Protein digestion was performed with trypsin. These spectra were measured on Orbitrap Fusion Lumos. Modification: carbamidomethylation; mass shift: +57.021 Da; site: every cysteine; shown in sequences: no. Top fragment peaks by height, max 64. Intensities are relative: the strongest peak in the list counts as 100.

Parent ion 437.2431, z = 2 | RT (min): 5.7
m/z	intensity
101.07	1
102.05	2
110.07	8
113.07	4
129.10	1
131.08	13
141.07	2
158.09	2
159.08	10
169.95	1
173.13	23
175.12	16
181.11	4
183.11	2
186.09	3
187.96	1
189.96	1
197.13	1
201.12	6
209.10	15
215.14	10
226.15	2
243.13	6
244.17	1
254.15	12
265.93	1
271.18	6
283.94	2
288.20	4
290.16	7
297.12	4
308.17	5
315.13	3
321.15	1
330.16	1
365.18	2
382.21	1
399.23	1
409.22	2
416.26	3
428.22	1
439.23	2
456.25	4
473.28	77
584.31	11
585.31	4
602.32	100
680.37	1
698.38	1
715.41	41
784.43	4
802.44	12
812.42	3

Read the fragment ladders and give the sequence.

Converting the precursor at m/z 437.2431 (2+) to neutral mass gives 872.472 Da.

y series from the C-terminal end, starting value H2O + H+ (19.018):
y1 175.12: +156.10 = R
y2 288.20: +113.08 = L/I
y3 416.26: +128.06 = Q
y4 473.28: +57.02 = G
y5 602.32: +129.04 = E
y6 715.41: +113.09 = L/I
y7 802.44: +87.03 = S
Delta (MH+ - last y): 71.04 = A

The assignment is ASLEGQLR, and calculation gives its mass as 872.472 Da. Caveat: nothing in these steps tells L from I.

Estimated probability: 99%
Matched peaks:
imm. Q	101.07
imm. E	102.05
a2	131.08
b2-H2O	141.07
y1-NH3	158.09
b2	159.08
int SL-CO	173.13
y1	175.12
int SL-H2O	183.11
int GQ	186.09
int SL	201.12
int LE-CO	215.14
int LE	243.13
a3	244.17
b3-H2O	254.15
y2-NH3	271.18
y2	288.20
int EGQ-H2O	297.12
int EGQ	315.13
int SLE	330.16
y3-NH3	399.23
y3	416.26
int LEGQ	428.22
y4-NH3	456.25
y4	473.28
y5-H2O	584.31
y5	602.32
y6-NH3	698.38
y6	715.41
y7-H2O	784.43
y7	802.44